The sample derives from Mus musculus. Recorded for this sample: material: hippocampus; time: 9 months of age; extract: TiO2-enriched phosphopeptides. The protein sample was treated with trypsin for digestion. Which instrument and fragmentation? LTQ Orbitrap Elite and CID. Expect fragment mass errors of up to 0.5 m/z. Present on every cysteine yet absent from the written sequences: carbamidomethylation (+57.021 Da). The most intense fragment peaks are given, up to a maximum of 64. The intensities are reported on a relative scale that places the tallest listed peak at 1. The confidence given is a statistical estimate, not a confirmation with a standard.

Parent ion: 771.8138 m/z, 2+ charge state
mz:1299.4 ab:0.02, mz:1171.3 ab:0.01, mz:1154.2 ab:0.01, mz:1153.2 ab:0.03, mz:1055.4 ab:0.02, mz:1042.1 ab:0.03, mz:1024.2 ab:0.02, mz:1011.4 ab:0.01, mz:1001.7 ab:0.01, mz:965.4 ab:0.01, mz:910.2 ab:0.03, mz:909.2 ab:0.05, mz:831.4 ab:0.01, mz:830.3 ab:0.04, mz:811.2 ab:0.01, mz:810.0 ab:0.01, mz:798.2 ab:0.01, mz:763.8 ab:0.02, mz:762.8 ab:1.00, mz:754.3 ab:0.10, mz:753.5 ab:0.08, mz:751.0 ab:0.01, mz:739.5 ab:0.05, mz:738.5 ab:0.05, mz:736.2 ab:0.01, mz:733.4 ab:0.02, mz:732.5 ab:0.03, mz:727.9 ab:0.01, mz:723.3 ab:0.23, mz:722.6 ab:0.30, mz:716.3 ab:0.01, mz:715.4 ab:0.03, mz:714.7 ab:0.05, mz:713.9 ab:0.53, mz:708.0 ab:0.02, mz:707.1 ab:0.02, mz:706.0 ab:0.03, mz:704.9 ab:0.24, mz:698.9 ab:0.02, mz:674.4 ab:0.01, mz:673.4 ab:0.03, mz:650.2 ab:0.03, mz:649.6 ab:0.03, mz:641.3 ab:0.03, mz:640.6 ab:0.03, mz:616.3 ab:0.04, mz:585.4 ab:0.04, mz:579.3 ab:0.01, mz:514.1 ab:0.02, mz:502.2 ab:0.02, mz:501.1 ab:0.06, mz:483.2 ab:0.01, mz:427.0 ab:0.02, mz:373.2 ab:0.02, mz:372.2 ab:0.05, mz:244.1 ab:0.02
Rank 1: EDEAST[Phospho]DVDEKPK
How sure: more likely than not
Not ruled out: EDEAS[Phospho]TDVDEKPK (less likely)
Source protein: Monocarboxylate transporter 1 (Slc16a1, P53986)
Protein positions: 457-469
Neutral mass: 1541.613 Da
Assigned peaks under the best match: 244.1 y2; 372.2 y3; 616.3 y5; 830.3 y7; 585.4 y10^2; 1042.1 b9; 1171.3 b10; 909.2 b8-H2O; 1024.2 b9-H2O; 1153.2 b10-H2O; 722.6 precursor-H3PO4^2; 762.8 precursor-H2O^2; 373.2 y3 isotope; 831.4 y7 isotope; 1154.2 b10-H2O isotope